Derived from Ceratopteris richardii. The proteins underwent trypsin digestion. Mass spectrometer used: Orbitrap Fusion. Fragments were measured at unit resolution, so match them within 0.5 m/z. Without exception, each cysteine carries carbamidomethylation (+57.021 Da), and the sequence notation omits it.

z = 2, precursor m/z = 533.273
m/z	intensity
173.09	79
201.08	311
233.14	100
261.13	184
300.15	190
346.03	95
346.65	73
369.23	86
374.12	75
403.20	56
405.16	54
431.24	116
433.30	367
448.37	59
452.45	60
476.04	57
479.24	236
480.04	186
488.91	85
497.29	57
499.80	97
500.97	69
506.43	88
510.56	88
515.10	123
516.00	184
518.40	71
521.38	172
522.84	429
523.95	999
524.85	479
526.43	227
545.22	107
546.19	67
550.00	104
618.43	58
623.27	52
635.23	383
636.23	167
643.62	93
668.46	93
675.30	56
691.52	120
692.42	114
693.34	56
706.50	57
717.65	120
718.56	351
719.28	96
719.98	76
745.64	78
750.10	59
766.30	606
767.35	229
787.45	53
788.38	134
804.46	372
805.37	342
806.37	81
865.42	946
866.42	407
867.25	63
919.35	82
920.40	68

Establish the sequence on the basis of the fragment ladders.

Taking the precursor at m/z 533.273 with its charge of 2+, we get a neutral mass of 1064.531 Da.

y ladder, read from the C-terminal end, beginning with water plus a proton (19.018):
y2 261.13: +242.11 = a gap (could be E + L/I, or K/Q + N, in either order)
y3 374.12: +112.99 = L/I
y4 521.38: +147.26 = F
y5 635.23: +113.85 = N
y6 766.30: +131.07 = M
y7 865.42: +99.12 = V
The gap from the last y ion to the whole peptide (MH+) is 200.12, which corresponds to a gap (could be A + E, or L/I + S, or T + V, in either order)

Series: b; read from: N-terminus; start: a proton (1.007):
b2 201.08: +200.07 = a gap (could be A + E, or L/I + S, or T + V, in either order)
b3 300.15: +99.07 = V
b4 431.24: +131.09 = M
b5 545.22: +113.98 = N
b? 919.35: +374.13 = an unresolved gap
Delta mass, final b ion to full peptide (MH+ minus water): 128.18 = K/Q

Given the precursor mass, the b ion at 919.35 and the y ion at 261.13 break bonds that are 113.93 apart: N

Partial sequence: (200.07 Da)VMNFLN(K/Q). Leu and Ile weigh the same, so both are written L.

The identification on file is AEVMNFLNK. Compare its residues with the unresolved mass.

200.07 Da is AE, whose residues add up to 200.080.
Total: 1064.532 Da calculated, 1064.531 Da from the precursor.

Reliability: very high
Explained peaks:
prec-H2O++ 523.95
y7 865.42
y6 766.30
y7 iso1 866.42
y5 635.23
y7++ 433.30
b2 201.08
y6 iso1 767.35
b3 300.15
y2 261.13
y4 521.38
y5 iso1 636.23
b7-NH3 788.38
b4 431.24
b5 545.22
y8-H2O++ 488.91
b8 919.35
a2 173.09
y3 374.12
b6-NH3 675.30
a4 403.20
b7-H2O 787.45